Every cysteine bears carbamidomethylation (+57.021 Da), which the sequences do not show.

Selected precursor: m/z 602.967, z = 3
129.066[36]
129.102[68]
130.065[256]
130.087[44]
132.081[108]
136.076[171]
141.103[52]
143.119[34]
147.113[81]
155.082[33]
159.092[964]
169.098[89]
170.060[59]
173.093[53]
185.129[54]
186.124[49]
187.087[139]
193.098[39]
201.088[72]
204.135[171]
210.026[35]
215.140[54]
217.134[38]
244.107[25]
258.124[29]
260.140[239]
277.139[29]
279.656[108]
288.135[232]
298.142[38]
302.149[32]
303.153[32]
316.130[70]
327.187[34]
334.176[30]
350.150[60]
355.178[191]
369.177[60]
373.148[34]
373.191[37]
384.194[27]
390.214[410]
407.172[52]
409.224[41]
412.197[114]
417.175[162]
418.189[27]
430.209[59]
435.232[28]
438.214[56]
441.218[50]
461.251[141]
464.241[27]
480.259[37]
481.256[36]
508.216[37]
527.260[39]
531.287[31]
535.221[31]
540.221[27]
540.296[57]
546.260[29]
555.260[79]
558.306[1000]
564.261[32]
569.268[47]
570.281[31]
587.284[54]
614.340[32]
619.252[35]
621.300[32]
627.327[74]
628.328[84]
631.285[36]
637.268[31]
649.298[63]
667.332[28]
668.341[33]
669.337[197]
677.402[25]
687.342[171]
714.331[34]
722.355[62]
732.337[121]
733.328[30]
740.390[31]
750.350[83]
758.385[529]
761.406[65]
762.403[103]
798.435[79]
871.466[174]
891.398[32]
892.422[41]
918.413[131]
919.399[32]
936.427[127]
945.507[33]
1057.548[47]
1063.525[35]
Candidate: TWEIGYWLAEPAWGK
Match confidence: 0.99
Modifications: none
Formula: C89H119N19O22
Calculated monoisotopic mass: 1805.8777 Da
From protein: N-acetyltransferase domain-containing protein (FUG_LOCUS431746, A0A2H3FE47)
Location: 120-134
Species: Gibberella zeae
Precursor neutral mass: 1805.879 Da
Order not fixed by the main ion series: T1-W2, I4-G5
Matched peaks: 129.102 [y1-H2O], 130.087 [y1-NH3], 136.076 [immonium Y], 141.103 [int(PA-CO)], 147.113 [y1], 159.092 [immonium W], 169.098 [int(PA)], 173.093 [int(AE-CO)], 185.129 [int(LA)], 186.124 [y2-H2O], 201.088 [int(AE)], 204.135 [y2], 244.107 [int(WG)], 258.124 [int(AW)], 260.140 [a2], 279.656 [y5^2+], 288.135 [b2], 298.142 [int(AEP)], 316.130 [int(WE)], 334.176 [int(IGY)], 350.150 [int(YW)], 355.178 [int(PAW)], 369.177 [int(AEPA)], 373.191 [y3-NH3], 390.214 [y3], 407.172 [int(GYW)], 412.197 [int(PAWG)], 417.175 [b3], 461.251 [y4], 464.241 [y12^3+], 558.306 [y5], 569.268 [b5-H2O], 587.284 [b5], 669.337 [y6-H2O], 687.342 [y6], 722.355 [a6], 732.337 [b6-H2O], 750.350 [b6], 758.385 [y7], 871.466 [y8], 918.413 [b7-H2O], 936.427 [b7], 1057.548 [y9]

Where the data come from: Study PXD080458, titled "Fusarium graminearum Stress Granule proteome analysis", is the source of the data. The sample under study is from Fusarium graminearum. Sample conditions: extract: stress granule-enriched fraction. The proteins were cleaved with trypsin. Which instrument? Q Exactive.